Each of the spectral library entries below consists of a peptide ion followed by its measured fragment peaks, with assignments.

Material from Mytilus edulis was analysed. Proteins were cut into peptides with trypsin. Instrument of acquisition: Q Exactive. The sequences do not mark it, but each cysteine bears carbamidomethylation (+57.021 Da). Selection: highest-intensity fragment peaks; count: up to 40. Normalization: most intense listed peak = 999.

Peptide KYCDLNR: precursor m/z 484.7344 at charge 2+
(70.065, 67), (72.081, 37), (74.060, 13), (84.081, 999) = Imm-K-NH3, (85.065, 15), (86.097, 119) = Imm-L/I,
(101.107, 69) = a_1, (110.072, 68), (112.087, 28) = Imm-R-NH3, (129.102, 594), (130.086, 42), (136.075, 108) = Imm-Y,
(147.112, 74), (158.092, 29) = y_1-NH3, (175.119, 152) = y_1, (181.096, 14), (183.149, 13), (244.165, 13),
(247.144, 76), (255.109, 14), (260.198, 15), (272.133, 15) = y_2-NH3, (274.154, 31) = b_2-H2O, (276.064, 42) = internal CD,
(278.152, 15), (292.165, 26) = b_2, (341.684, 32), (402.245, 181) = y_3, (418.241, 14), (439.126, 44) = internal YCD,
(476.220, 54) = precursor-NH3++, (517.271, 87) = y_4, (545.300, 33), (660.280, 29) = y_5-NH3, (676.336, 53), (677.300, 362) = y_5,
(740.330, 15), (775.401, 34), (840.364, 380) = y_6, (850.347, 38)
Probability correct: 99%

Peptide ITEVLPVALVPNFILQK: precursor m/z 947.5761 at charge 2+
(136.075, 98), (169.133, 117), (197.128, 337) = b_2-H2O, (201.123, 74) = internal EV-CO, (212.102, 131) = internal PN, (213.086, 68) = internal TE-H2O,
(213.158, 96) = internal VL, (215.138, 141) = b_2, (227.173, 39) = internal IL, (229.117, 38) = internal EV, (231.097, 203) = internal TE, (268.164, 231) = internal PVA,
(326.170, 447) = b_3-H2O, (330.165, 385) = internal TEV, (344.180, 317) = b_3, (353.252, 107), (359.170, 189) = internal PNF, (381.248, 322) = internal LPVA,
(388.253, 87) = y_3, (415.253, 141) = a_4, (425.238, 99) = b_4-H2O, (443.248, 388) = b_4, (457.264, 39), (472.257, 194),
(480.315, 167) = internal PVALV, (528.339, 38), (557.342, 38), (585.339, 174) = internal PNFIL, (593.400, 38), (713.394, 71) = internal PNFILQ,
(842.474, 92) = y_7-NH3, (859.500, 999) = y_7, (958.572, 202) = y_8, (1071.648, 80) = y_9, (1072.657, 92) = y_9 M+1, (1142.684, 127) = y_10,
(1338.807, 538) = y_12, (1339.809, 602) = y_12 M+1, (1451.874, 39) = y_13, (1452.902, 83)
Probability correct: 99%

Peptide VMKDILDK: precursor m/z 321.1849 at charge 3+
(69.070, 14), (70.066, 22), (72.081, 999) = Imm-V, (74.060, 14) = y_1++, (84.045, 26), (84.081, 530) = Imm-K-NH3,
(86.097, 368) = Imm-L/I, (101.107, 14) = Imm-K, (104.053, 250) = Imm-M, (110.071, 54), (120.081, 74), (129.102, 762) = y_1-H2O,
(130.086, 194) = y_1-NH3, (147.113, 223) = y_1, (155.117, 80), (175.118, 22), (183.113, 14), (201.123, 89) = internal DI-CO,
(203.121, 63) = a_2, (204.134, 22), (226.118, 60), (227.102, 24), (229.118, 94) = internal DI, (244.129, 76) = y_2-H2O,
(245.112, 13) = y_2-NH3, (260.144, 40) = internal MK, (262.139, 232) = y_2, (272.123, 23), (329.217, 14), (357.211, 48) = y_3-H2O,
(357.706, 34) = y_6-NH3++, (366.218, 33) = y_6++, (375.170, 64) = internal MKD, (375.223, 143) = y_3, (431.739, 28) = y_7++, (460.256, 40),
(488.308, 61) = y_4, (585.326, 42) = y_5-H2O, (603.334, 186) = y_5, (731.428, 95) = y_6
Probability correct: 99%